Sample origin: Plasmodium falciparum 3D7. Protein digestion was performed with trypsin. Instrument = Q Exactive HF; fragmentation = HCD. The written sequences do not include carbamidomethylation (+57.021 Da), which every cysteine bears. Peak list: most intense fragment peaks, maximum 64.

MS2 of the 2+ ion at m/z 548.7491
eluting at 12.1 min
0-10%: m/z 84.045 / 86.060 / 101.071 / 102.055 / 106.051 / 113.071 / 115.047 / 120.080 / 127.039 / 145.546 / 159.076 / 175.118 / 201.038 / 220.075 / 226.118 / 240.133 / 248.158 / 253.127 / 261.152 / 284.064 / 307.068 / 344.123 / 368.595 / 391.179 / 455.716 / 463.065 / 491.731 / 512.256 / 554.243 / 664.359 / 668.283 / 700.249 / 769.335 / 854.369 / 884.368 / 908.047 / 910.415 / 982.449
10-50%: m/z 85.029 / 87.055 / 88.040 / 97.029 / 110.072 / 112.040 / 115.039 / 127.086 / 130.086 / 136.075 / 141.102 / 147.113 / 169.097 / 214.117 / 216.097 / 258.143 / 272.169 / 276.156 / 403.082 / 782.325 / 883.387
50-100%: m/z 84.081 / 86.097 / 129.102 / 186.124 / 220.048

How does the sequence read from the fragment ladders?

Precursor at m/z 548.7491 and 2+, hence neutral mass 1095.484 Da.

With water plus a proton (19.018) as the starting point, the y ladder from the C-terminus reads:
y1 147.113: +128.095 = K
y2 276.156: +129.043 = E
y3 391.179: +115.023 = D
y4 554.243: +163.064 = Y
y5 668.283: +114.040 = N
y6 769.335: +101.052 = T
y7 883.387: +114.052 = N
y8 982.449: +99.062 = V
Spacing between the final y ion and MH+: 114.04 = N

NVNTNYDEK, calculated mass 1095.483 Da, is the peptide that was matched.

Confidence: 99%
Peak labels: {"y1": 147.113, "y2": 276.156, "y3": 391.179, "y4": 554.243, "y5": 668.283, "y6": 769.335, "y7": 883.387, "y8": 982.449, "y8++": 491.731, "b2": 214.117, "y1-H2O": 129.102, "y1-NH3": 130.086, "y2-H2O": 258.143, "a1": 87.055, "a2": 186.124, "imm(E-H2O)": 84.045, "imm(K-NH3)": 84.081, "imm(D)": 88.040, "imm(E)": 102.055, "imm(Y)": 136.075}